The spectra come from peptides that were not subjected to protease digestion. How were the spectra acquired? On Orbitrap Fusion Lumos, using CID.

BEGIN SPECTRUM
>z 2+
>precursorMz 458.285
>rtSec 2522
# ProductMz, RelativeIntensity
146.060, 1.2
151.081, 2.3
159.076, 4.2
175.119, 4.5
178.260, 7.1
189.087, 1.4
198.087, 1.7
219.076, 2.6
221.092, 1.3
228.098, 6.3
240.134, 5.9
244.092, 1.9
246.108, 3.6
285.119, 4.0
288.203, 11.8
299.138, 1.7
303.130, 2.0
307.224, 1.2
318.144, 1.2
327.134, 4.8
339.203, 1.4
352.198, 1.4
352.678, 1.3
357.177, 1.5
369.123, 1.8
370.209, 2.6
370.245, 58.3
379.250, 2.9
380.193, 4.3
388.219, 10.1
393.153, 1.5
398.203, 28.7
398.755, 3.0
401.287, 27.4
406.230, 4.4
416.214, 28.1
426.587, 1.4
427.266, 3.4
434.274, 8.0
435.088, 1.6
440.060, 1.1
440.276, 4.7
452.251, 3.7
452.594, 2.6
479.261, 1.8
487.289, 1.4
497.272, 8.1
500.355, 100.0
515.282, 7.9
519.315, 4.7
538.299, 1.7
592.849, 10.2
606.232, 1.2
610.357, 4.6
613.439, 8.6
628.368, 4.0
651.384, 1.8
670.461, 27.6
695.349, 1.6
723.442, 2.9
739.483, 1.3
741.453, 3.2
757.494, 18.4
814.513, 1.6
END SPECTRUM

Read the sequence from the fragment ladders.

The precursor m/z of 458.285 at charge 2+ translates to a neutral mass of 914.555 Da.

In the y series, reading runs from the C-terminus and begins at water plus a proton (19.018):
y1 175.119: +156.101 = R
y2 288.203: +113.084 = L/I
y3 401.287: +113.084 = L/I
y4 500.355: +99.068 = V
y5 613.439: +113.084 = L/I
y6 670.461: +57.022 = G
y7 757.494: +87.033 = S
y8 814.513: +57.019 = G
Last y ion to whole peptide (MH+): 101.05 = T

b fragments, read from the N-terminus, starting with one proton (1.007):
b2 159.076: +158.069 = tentatively A + S, or G + T, order unknown
b3 246.108: +87.032 = S
b4 303.130: +57.022 = G
b5 416.214: +113.084 = L/I
b6 515.282: +99.068 = V
b7 628.368: +113.086 = L/I
b8 741.453: +113.085 = L/I
Last b ion to whole peptide (MH+, less water): 156.10 = R

Peptide match TGSGIVIIR; calc. mass 914.555 Da. The masses do not tell L from I, so that choice is not read from the ladders.

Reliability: almost certain
Labelled peaks:
ion	m/z
b2	159.076
y1	175.119
b3-H2O	228.098
b3	246.108
b4-H2O	285.119
y2	288.203
b4	303.130
y5 2+	307.224
y7-H2O 2+	370.245
y7 2+	379.250
a5	388.219
b5-H2O	398.203
y8-H2O 2+	398.755
y3	401.287
b5	416.214
a6	487.289
b6-H2O	497.272
y4	500.355
b6	515.282
b7-H2O	610.357
y5	613.439
b7	628.368
y6	670.461
b8-H2O	723.442
y7-H2O	739.483
b8	741.453
y7	757.494
y8	814.513